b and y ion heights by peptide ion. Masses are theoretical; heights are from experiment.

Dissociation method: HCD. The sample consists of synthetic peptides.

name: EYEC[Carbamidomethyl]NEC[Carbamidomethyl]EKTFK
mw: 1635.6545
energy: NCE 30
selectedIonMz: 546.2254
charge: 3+
ions:
  1055.483: 13  # y_8
  941.440: 11  # y_7
  812.397: 24  # y_6
  754.313: 8  # y_11 2+
  672.782: 47  # y_10 2+
  652.366: 11  # y_5
  608.260: 100  # y_9 2+
  528.245: 53  # y_8 2+
  523.324: 13  # y_4
  471.223: 11  # y_7 2+
  406.702: 13  # y_6 2+
  395.229: 23  # y_3
  294.181: 19  # y_2
  293.113: 6  # b_2
  147.113: 27  # y_1

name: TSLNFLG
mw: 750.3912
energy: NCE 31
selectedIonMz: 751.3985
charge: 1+
ions:
  676.366: 9  # b_6
  563.282: 100  # b_5
  416.214: 85  # b_4
  336.192: 8  # y_3
  302.171: 21  # b_3
  189.123: 15  # y_2
  189.087: 47  # b_2

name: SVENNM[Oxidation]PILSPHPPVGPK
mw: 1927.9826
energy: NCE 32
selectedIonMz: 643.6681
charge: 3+
ions:
  1238.726: 37  # y_12
  1141.673: 5  # y_11
  1028.589: 33  # y_10
  915.505: 38  # y_9
  871.948: 7  # y_16 2+
  843.419: 2  # b_16 2+
  828.473: 40  # y_8
  807.427: 8  # y_15 2+
  750.406: 8  # y_14 2+
  731.420: 10  # y_7
  693.384: 12  # y_13 2+
  691.272: 2  # b_6
  619.866: 79  # y_12 2+
  594.361: 100  # y_6
  571.340: 7  # y_11 2+
  544.236: 3  # b_5
  514.798: 17  # y_10 2+
  497.308: 9  # y_5
  458.256: 16  # y_9 2+
  430.193: 1  # b_4
  414.740: 13  # y_8 2+
  366.214: 14  # y_7 2+
  316.150: 8  # b_3
  301.187: 10  # y_3
  297.684: 4  # y_6 2+
  244.166: 5  # y_2
  187.108: 48  # b_2
  147.113: 5  # y_1

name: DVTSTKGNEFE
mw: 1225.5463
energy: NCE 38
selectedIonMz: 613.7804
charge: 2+
ions:
  1012.458: 11  # y_9
  932.432: 10  # b_9
  911.411: 8  # y_8
  824.378: 7  # y_7
  803.389: 4  # b_8
  723.331: 11  # y_6
  689.346: 2  # b_7
  632.325: 2  # b_6
  504.230: 1  # b_5
  316.150: 19  # b_3
  295.129: 50  # y_2
  215.103: 97  # b_2
  148.060: 100  # y_1

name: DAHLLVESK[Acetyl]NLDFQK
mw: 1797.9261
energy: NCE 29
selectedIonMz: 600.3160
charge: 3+
ions:
  1150.574: 7  # y_9
  1149.590: 16  # b_10
  1021.531: 15  # y_8
  934.499: 12  # y_7
  865.441: 28  # b_8
  778.409: 71  # b_7
  764.394: 100  # y_6
  650.351: 58  # y_5
  649.367: 96  # b_6
  631.841: 14  # b_11 2+
  550.298: 95  # b_5
  537.267: 74  # y_4
  467.753: 13  # y_7 2+
  437.214: 56  # b_4
  422.240: 42  # y_3
  324.130: 42  # b_3
  275.171: 16  # y_2
  147.113: 35  # y_1

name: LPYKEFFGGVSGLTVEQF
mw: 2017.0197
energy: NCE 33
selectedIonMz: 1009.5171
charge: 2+
ions:
  1595.847: 19  # b_15
  1496.778: 40  # b_14
  1395.731: 53  # b_13
  1282.647: 53  # b_12
  1225.625: 31  # b_11
  1138.593: 98  # b_10
  1039.525: 47  # b_9
  982.503: 40  # b_8
  925.482: 83  # b_7
  778.413: 48  # b_6
  748.893: 21  # b_14 2+
  641.827: 40  # b_12 2+
  631.345: 34  # b_5
  569.800: 16  # b_10 2+
  502.302: 28  # b_4
  423.187: 16  # y_3
  374.207: 16  # b_3
  294.145: 100  # y_2
  211.144: 43  # b_2
  166.086: 100  # y_1